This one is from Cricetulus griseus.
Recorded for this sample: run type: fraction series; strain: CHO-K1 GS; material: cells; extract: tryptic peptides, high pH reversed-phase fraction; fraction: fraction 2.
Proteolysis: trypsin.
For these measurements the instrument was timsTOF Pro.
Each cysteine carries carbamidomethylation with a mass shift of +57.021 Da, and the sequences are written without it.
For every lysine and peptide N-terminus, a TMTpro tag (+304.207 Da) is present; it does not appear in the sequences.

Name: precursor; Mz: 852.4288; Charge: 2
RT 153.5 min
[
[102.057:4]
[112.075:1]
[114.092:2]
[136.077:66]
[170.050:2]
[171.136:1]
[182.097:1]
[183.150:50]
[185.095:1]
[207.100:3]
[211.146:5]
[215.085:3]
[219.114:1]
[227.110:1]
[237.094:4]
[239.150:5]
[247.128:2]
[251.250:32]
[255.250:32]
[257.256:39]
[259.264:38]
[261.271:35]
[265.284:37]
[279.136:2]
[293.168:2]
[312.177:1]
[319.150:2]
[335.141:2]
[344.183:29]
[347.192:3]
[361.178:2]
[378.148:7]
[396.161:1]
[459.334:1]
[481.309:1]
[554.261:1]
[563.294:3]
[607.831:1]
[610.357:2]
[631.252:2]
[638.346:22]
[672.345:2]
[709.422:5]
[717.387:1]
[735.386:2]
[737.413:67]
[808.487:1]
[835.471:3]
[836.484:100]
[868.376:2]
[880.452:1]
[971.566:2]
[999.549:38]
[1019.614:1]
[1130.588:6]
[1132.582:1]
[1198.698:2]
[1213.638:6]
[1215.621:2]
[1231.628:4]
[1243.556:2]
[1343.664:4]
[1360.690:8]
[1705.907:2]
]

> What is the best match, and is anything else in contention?
#1 GFEVVYMTEPID 99%

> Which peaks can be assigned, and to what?
y2 247.128, y3 344.183, y7 868.376, b3 638.346, b4 737.413, b5 836.484, b6 999.549, b7 1130.588, b8 1231.628, b9 1360.690, b8-H2O 1213.638, a2 481.309, a3 610.357, a4 709.422, a5 808.487, PI-CO internal 183.150, PI internal 211.146, YMT-H2O internal 378.148, YMT internal 396.161, imm. Y 136.077